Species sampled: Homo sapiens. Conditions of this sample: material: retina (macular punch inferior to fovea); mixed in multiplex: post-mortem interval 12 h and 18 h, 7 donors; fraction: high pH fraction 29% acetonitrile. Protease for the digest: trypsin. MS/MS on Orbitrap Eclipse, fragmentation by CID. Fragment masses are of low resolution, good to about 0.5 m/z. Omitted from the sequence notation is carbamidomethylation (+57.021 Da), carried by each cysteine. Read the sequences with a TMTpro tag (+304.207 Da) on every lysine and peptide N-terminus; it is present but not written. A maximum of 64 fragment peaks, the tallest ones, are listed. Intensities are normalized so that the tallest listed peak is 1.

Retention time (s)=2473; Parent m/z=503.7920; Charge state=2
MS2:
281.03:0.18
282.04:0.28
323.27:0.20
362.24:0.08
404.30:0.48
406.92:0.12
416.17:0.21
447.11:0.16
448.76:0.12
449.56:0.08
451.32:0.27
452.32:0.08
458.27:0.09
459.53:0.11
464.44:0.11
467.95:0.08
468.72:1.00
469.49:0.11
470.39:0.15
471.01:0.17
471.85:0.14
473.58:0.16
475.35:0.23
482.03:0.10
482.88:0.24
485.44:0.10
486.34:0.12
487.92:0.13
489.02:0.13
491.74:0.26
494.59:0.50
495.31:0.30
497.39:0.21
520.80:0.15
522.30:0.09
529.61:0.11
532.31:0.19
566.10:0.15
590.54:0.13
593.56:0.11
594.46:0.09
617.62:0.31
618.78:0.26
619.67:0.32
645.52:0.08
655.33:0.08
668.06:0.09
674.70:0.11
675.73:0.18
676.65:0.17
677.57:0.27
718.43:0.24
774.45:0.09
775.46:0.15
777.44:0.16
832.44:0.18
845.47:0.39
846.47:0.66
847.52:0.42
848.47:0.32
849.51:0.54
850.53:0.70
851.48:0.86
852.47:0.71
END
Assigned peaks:
m/z 645.52: y6
m/z 362.24: b1
m/z 718.43: b4
m/z 775.46: b5
m/z 832.44: b6
m/z 475.35: b2 or y4
m/z 532.31: y5 or b3
m/z 494.59: precursor-H2O²⁺
Candidates:
1. GLGWGGR (prob. 0.90)
Modifications: only the fixed ones; Formula: C39[13C]7H72N12[15N]2O11; Calculated mass: 1005.5681 Da; Precursor mass error: +1.4 ppm; Share of listed intensity explained: 11%; Cleavages seen: 4 of 6; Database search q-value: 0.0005; Measured neutral mass: 1005.569 Da